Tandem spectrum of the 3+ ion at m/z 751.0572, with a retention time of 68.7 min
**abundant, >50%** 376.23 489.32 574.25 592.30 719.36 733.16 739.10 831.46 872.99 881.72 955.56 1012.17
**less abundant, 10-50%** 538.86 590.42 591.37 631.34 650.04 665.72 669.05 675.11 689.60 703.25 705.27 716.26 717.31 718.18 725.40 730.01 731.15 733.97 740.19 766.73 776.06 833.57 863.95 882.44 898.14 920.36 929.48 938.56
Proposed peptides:
1) EVLDEDTDEEK[+229.1629]ETLK[+229.1629] (confidence 99%)
Mods: a TMT 6/10/11-plex tag on K11 and a TMT 6/10/11-plex tag on K15; Precursor mass error: -1.0 ppm; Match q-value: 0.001; Protein match: Rab GTPase-activating protein 1 (RABGAP1, Q9Y3P9); Taxon: Homo sapiens; Neutral mass: 2250.150 Da; Order not shown by the fragments: E1-V2, D8-E10
What each peak is: y1 = 376.23, y2 = 489.32, y5²⁺ = 538.86, y3 = 590.42, y3+i = 591.37, y13³⁺ = 675.11, y4 = 719.36, y8²⁺ = 725.40, y9²⁺ = 776.06, b12²⁺ = 831.46, y10²⁺ = 833.57, b13²⁺ = 881.72, y11²⁺ = 898.14, b14²⁺ = 938.56, y12²⁺ = 955.56, y13²⁺ = 1012.17

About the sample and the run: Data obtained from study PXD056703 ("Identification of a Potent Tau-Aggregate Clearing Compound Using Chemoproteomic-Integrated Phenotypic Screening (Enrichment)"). The sample analysed here came from Homo sapiens. Sample conditions: strain: SH-SY5Y; material: cell lysate; extract: streptavidin enrichment of probe-labelled proteins. Protease used: trypsin. MS2 spectra: CID, acquired on Orbitrap Fusion Lumos. Low-resolution MS/MS; allow 0.5 m/z on fragment masses.